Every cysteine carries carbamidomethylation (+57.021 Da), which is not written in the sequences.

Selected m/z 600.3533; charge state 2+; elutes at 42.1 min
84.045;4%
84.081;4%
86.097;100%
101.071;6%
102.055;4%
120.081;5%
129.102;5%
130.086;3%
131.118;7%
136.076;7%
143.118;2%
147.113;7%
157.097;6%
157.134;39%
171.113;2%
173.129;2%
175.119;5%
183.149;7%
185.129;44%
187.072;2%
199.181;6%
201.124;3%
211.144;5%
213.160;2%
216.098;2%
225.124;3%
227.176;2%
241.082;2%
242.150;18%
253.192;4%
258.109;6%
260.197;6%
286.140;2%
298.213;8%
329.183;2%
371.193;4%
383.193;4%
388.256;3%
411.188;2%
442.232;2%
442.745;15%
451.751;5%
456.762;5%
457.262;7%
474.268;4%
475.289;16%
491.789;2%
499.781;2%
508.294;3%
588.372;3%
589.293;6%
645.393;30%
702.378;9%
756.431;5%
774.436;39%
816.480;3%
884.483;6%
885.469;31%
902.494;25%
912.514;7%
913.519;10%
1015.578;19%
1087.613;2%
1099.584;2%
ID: ALIQEGLSQLK
Confidence: secure, 99%
Other candidates: nothing close
Elemental formula: C53H94N14O17
Calculated monoisotopic mass: 1198.6921 Da
Precursor mass error: -0.1 ppm
Share of listed intensity explained: 80%
Bonds covered: 9 of 10
Source protein: Sll6060 protein (sll6060, Q6YRU4)
Precursor neutral mass: 1198.692 Da
Order not fixed by the main ion series: A1-L2
Annotation:
84.045,Imm-E-H2O
84.081,Imm-K-NH3
86.097,Imm-L/I
101.071,Imm-Q
102.055,Imm-E
129.102,y1-H2O
130.086,y1-NH3
143.118,GL-CO internal
147.113,y1
157.134,a2
171.113,GL internal
173.129,LS-CO internal
185.129,b2
187.072,EG internal
199.181,LI-CO internal
201.124,LS internal
216.098,SQ internal
227.176,LI internal
242.150,IQ internal
258.109,QE internal
260.197,y2
298.213,b3
329.183,LSQ internal
371.193,IQE internal
388.256,y3
442.745,y8-H2O²⁺
451.751,y8²⁺
475.289,y4
499.781,y9-NH3²⁺
508.294,y9²⁺
588.372,y5
645.393,y6
756.431,y7-H2O
774.436,y7
884.483,y8-H2O
885.469,y8-NH3
902.494,y8
1015.578,y9

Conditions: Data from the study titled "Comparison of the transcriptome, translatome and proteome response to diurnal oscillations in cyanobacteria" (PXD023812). The sample is from Synechocystis sp. PCC 6803 substr. GT-I. Sample details: strain: PCC 6803 substrain GT-I; material: cells; medium: BG-11; setting: turbidostat photobioreactor, artificial day-night light regime, 7% CO2. Enzyme: trypsin. Instrument: Q Exactive HF; fragmentation: HCD.